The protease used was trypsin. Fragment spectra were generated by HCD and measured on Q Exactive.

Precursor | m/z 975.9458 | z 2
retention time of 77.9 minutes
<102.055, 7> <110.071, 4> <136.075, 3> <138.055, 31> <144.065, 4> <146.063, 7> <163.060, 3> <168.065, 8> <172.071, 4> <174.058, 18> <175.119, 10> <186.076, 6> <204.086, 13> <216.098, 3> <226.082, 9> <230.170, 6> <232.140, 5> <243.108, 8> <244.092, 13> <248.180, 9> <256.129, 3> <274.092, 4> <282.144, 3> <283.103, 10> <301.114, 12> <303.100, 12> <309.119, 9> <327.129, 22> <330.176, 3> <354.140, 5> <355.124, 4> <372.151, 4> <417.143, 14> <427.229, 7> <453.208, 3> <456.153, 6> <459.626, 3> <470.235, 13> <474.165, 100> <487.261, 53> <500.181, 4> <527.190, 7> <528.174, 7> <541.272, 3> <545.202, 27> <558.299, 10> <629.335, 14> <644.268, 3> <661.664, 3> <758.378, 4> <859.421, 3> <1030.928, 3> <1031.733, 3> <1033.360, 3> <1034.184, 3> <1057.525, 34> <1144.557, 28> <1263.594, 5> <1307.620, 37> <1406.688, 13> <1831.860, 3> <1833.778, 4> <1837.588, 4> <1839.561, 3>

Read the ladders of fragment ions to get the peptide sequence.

For the precursor at m/z 975.9458 in charge state 2+, the neutral mass is 1949.877 Da.

y series | from C-terminus | start H2O + H+ (19.018):
y1 175.119: +156.101 = R
y2 232.140: +57.021 = G
y ion 487.261: +255.121 = residues left unassigned
y ion 558.299: +71.038 = A
y ion 629.335: +71.036 = A
y ion 758.378: +129.043 = E
y ion 859.421: +101.043 = T
y ion 1057.525: +198.104 = possibly P + T
y ion 1144.557: +87.032 = S
y ion 1307.620: +163.063 = Y
y ion 1406.688: +99.068 = V
Final y -> MH+: 544.20 = residues left unassigned

The b series is read from the N-terminus and starts from a proton (1.007):
b1 174.058: +173.051 = M with the terminal +42.01
b2 303.100: +129.042 = E
b3 417.143: +114.043 = N
b4 474.165: +57.022 = G
b5 545.202: +71.037 = A
b6 644.268: +99.066 = V

Reading, N- to C-terminus: [+42.0106]-MENGAVYS<gap 198.104>TEAA<gap 255.121>GR (unresolved stretches are given as masses).

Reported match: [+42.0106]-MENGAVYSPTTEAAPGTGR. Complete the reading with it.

Gap 198.104 -> PT (198.100)
Gap 255.121 -> PGT (255.122)
Total: 1949.879 Da calculated, 1949.877 Da from the precursor.

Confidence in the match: very strong
Labelled peaks:
mz,ion
102.06,imm. E
136.08,imm. Y
146.06,a1+
172.07,NG internal
174.06,b1+
175.12,y1+
216.10,GTG internal
226.08,EN-H2O internal
232.14,y2+
243.11,NGA internal
244.09,EN internal
256.13,PGT internal
283.10,ENG-H2O internal
301.11,ENG internal
303.10,b2+
372.15,ENGA internal
417.14,b3+
456.15,b4-H2O+
470.24,y5-NH3+
474.17,b4+
487.26,y5+
527.19,b5-H2O+
528.17,b5-NH3+
541.27,y6-NH3+
545.20,b5+
558.30,y6+
629.34,y7+
644.27,b6+
758.38,y8+
859.42,y9+
1057.53,y11+
1144.56,y12+
1307.62,y13+
1406.69,y14+